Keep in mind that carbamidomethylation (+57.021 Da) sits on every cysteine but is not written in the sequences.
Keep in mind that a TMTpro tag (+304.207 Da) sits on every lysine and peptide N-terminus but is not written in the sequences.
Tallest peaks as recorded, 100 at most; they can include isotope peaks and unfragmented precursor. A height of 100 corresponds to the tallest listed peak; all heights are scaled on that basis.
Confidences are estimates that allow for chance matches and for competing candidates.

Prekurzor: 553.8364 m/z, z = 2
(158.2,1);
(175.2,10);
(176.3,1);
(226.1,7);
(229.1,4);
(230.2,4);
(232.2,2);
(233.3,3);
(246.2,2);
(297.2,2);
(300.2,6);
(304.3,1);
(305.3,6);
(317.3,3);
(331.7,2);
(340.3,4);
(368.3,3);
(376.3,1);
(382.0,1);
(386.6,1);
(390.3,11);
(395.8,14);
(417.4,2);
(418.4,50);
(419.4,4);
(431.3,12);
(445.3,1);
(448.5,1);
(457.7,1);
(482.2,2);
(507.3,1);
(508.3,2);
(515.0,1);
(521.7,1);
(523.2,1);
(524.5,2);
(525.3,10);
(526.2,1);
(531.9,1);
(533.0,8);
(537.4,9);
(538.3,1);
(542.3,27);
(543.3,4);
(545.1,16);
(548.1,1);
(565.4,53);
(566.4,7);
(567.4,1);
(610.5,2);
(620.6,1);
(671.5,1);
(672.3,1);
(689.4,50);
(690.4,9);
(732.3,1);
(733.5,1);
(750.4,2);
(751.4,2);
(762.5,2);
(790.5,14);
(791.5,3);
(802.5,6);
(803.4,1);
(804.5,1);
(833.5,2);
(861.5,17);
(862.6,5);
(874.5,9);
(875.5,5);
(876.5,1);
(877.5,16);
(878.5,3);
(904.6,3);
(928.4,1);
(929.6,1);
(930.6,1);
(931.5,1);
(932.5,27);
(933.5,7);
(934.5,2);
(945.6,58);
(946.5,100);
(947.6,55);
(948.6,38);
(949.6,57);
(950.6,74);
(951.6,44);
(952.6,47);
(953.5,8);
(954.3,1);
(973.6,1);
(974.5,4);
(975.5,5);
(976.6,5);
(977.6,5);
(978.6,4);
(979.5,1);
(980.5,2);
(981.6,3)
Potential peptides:
1. LFPQAAR: 99%
Molecular formula: C45[13C]7H84N12[15N]2O12; Precursor mass error: +1.2 ppm; Intensity explained: 34%; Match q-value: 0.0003; Order taken from the database: P3-Q4
What each peak is: y1 = 175.2 | y2-NH3 = 229.1 | y2 = 246.2 | y3-NH3 = 300.2 | y3 = 317.3 | a1 = 390.3 | b1 = 418.4 | b1 M+1 = 419.4 | y5-NH3 = 525.3 | y5-NH3 M+1 = 526.2 | a2 = 537.4 | y5 = 542.3 | y5 M+1 = 543.3 | p-H2O++ = 545.1 | b2 = 565.4 | b2 M+1 = 566.4 | y6 = 689.4 | y6 M+1 = 690.4 | b4 = 790.5 | b4 M+1 = 791.5 | b5 = 861.5 | b5 M+1 = 862.6 | a6 = 904.6 | b6 = 932.5 | b6 M+1 = 933.5

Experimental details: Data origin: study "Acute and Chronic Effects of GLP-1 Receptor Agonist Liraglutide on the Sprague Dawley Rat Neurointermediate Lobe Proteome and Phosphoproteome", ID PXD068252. Source organism: Rattus norvegicus. The sample: material: neurointermediate lobe of pituitary; strain: Sprague Dawley; fraction: 12. The peptides result from digestion with trypsin. MS2 spectra: CID, acquired on Orbitrap Fusion Lumos. Fragment tolerance: 0.5 m/z.